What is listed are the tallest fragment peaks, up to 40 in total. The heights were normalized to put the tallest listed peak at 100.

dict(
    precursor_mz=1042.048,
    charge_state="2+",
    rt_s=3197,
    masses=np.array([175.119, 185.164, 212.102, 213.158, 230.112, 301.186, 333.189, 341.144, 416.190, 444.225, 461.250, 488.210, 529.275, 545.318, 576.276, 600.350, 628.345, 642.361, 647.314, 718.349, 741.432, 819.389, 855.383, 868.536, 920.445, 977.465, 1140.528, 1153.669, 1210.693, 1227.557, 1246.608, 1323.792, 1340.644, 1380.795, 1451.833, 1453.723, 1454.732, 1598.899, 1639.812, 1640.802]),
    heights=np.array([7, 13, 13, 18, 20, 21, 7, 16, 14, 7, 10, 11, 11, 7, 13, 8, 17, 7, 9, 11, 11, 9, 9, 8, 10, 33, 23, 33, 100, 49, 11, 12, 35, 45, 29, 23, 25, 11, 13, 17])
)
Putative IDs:
1. GSPNEFAGIGPTSPLLWLAR - 90%
Modified residues: none
Theoretical neutral mass: 2082.0898 Da
Assignments: {"175.12": "y1", "341.14": "int PNE", "488.21": "int PNEF", "545.32": "y4", "868.54": "y7", "1153.67": "y10", "1210.69": "y11", "1380.80": "y13", "1451.83": "y14", "1598.90": "y15"}

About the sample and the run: This one is from Nicotiana benthamiana. Proteolysis: trypsin. The fragmentation method was HCD, and the measurements were made on Q Exactive.